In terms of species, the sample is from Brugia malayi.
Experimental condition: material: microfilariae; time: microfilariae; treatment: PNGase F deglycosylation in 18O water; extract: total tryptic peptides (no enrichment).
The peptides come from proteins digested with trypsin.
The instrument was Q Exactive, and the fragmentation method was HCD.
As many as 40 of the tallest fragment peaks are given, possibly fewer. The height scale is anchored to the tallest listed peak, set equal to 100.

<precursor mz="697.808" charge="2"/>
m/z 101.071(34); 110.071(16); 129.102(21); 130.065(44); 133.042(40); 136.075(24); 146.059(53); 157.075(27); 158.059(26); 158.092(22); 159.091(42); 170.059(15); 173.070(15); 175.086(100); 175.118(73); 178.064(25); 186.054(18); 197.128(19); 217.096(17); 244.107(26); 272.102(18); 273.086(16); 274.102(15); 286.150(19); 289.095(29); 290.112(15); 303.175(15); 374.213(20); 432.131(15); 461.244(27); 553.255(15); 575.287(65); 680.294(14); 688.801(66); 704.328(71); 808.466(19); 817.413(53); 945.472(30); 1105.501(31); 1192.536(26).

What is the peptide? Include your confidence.
- W[+15.9949]SC[+57.0215]QLENSAQR (0.90)

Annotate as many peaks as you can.
immonium Q (101.071); immonium C(cam) (133.042); y1-NH3+ (158.092); immonium W (159.091); a1+ (175.086); y1+ (175.118); b2-H2O+ (272.102); y2-NH3+ (286.150); internal-C[+57.0215]Q (289.095); b2+ (290.112); y2+ (303.175); y3+ (374.213); b3-H2O+ (432.131); y4+ (461.244); y9++ (553.255); y5+ (575.287); precursor-H2O++ (688.801); y6+ (704.328); y7+ (817.413); y8+ (945.472); y9+ (1105.501); y10+ (1192.536)

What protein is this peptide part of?
Bm4233, isoform a (bma-scl-11.3, A0A0J9Y762), residues 68 to 78; the same sequence is also encoded elsewhere (other genes: 2).

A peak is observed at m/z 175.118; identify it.
At m/z 175.118 the ion is y1+, which denotes the last residue (R), charge 1+.